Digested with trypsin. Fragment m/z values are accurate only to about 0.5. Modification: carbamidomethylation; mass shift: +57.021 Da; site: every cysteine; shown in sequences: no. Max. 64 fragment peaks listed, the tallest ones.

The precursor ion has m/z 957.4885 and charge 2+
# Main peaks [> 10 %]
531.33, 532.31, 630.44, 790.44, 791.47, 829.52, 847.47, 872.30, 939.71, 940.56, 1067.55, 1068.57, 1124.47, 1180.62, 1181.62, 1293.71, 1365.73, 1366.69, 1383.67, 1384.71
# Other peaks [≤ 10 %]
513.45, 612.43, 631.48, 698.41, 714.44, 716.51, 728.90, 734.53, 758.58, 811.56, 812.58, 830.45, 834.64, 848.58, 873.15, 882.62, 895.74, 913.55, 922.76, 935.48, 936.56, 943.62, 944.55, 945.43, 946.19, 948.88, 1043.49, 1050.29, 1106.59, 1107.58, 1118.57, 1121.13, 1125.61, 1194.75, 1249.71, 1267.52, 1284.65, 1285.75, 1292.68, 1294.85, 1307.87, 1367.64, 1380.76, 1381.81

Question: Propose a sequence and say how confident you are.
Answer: VFASESLLNYCVPSSLK
Estimated probability: 99%

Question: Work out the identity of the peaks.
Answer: 531.33 y5+ | 532.31 y5+ isotope | 612.43 y6-H2O+ | 630.44 y6+ | 631.48 y6+ isotope | 716.51 b7-H2O+ | 734.53 b7+ | 790.44 y7+ | 791.47 y7+ isotope | 829.52 b8-H2O+ | 830.45 b8-H2O+ isotope | 847.47 b8+ | 848.58 b8+ isotope | 935.48 y8-H2O+ | 1067.55 y9+ | 1068.57 y9+ isotope | 1106.59 b10-H2O+ | 1107.58 b10-NH3+ | 1124.47 b10+ | 1125.61 b10+ isotope | 1180.62 y10+ | 1181.62 y10+ isotope | 1267.52 b11-NH3+ | 1284.65 b11+ | 1285.75 b11+ isotope | 1293.71 y11+ | 1294.85 y11+ isotope | 1365.73 b12-H2O+ | 1366.69 b12-NH3+ | 1367.64 b12-NH3+ isotope | 1380.76 y12+ | 1381.81 y12+ isotope | 1383.67 b12+ | 1384.71 b12+ isotope

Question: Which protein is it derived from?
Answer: Choline transporter-like protein (A0A8W8L2E8), residues 159 to 175.

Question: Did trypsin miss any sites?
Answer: No, none.